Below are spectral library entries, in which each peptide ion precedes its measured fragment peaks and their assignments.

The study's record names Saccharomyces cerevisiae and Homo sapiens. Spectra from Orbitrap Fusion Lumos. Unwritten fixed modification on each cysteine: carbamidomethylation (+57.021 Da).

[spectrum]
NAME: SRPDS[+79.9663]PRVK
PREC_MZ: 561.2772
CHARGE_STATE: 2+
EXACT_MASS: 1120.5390
MZ|intensity|assignment
110.072|2|
112.051|1|
129.103|11|y1-H2O
130.087|2|y1-NH3
130.098|1|
136.062|7|
147.113|2|y1
175.119|2|
178.276|7|
187.664|1|
188.431|1|
190.510|1|
218.512|1|
220.283|1|
227.115|8|b2-NH3
244.141|6|b2
254.162|2|int RP
263.168|2|
266.887|1|
270.304|1|
272.172|2|
327.197|2|
330.257|1|
346.704|2|
371.243|2|
389.702|2|b7-H3PO4++
407.851|2|
425.241|2|
433.910|2|
438.691|7|b7++
448.242|8|
456.222|9|b4
459.591|1|
463.269|2|
482.768|1|
485.577|2|
488.224|2|b8++
492.035|2|
495.926|2|
496.261|2|
499.336|25|y4
503.284|5|
503.780|6|
507.276|2|
507.524|4|
511.778|11|
512.028|5|
512.290|100|precursor-H3PO4++
516.281|6|
516.533|4|
521.295|13|
525.243|26|b5-H3PO4
532.023|3|
536.274|4|
536.525|3|
543.770|1|
552.275|4|precursor-H2O++
568.358|5|y5-H3PO4
630.308|2|
666.337|2|y5
697.394|2|
697.884|2|
780.438|6|y7-H3PO4
878.417|3|y7
Probability correct: 0.99

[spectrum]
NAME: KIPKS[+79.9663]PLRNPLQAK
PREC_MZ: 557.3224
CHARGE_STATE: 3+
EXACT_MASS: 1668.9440
MZ|intensity|assignment
137.297|4|
144.445|3|
147.113|11|y1
158.705|4|
163.043|3|
163.628|4|
167.082|8|
170.978|4|
174.622|4|
175.119|14|
178.276|33|
191.046|4|
197.165|17|
206.849|4|
214.191|5|a2
218.150|8|y2
224.176|5|b2-H2O
225.181|6|
226.156|21|int PK
229.119|6|
242.187|13|b2
280.147|4|
295.178|5|
340.641|5|
346.211|5|y3
386.239|5|
444.271|9|
476.287|6|
476.930|18|y12+++
487.234|5|
508.281|6|
508.788|14|
515.222|14|
518.818|16|y9++
524.665|10|precursor-H3PO4+++
551.643|7|precursor-NH3+++
553.330|14|y10-H3PO4++
601.859|8|
606.321|7|
617.378|7|y11-H3PO4++
631.376|9|
631.877|10|
641.843|5|
650.847|7|
665.903|100|y12-H3PO4++
674.907|14|
702.974|6|
705.886|7|y12-H2O++
707.325|7|
714.891|67|y12++
722.446|7|y13-H3PO4++
722.943|9|y13-H3PO4++ M+1
736.943|8|
899.620|6|
1036.630|17|y9
1105.651|13|y10-H3PO4
1303.632|6|
1482.969|6|
Probability correct: 0.99

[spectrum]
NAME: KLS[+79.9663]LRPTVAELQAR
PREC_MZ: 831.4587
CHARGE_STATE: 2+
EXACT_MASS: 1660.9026
MZ|intensity|assignment
175.119|3|y1
272.172|3|
355.071|1|
454.304|2|
487.300|2|y4
525.340|1|
567.800|2|
570.830|1|y10++
580.395|2|b5-H3PO4
627.371|4|y11++
653.370|1|
661.881|3|y12-H3PO4++
681.846|2|
718.424|2|y13-H3PO4++
732.421|8|
752.407|2|
753.408|2|
760.456|1|
767.467|1|
773.467|2|
773.960|8|
781.901|2|
782.471|100|precursor-H3PO4++
791.477|9|
960.527|2|
984.550|6|y9
1077.643|2|b10-H3PO4
1133.585|1|
1134.590|2|
1305.730|1|
Probability correct: 0.99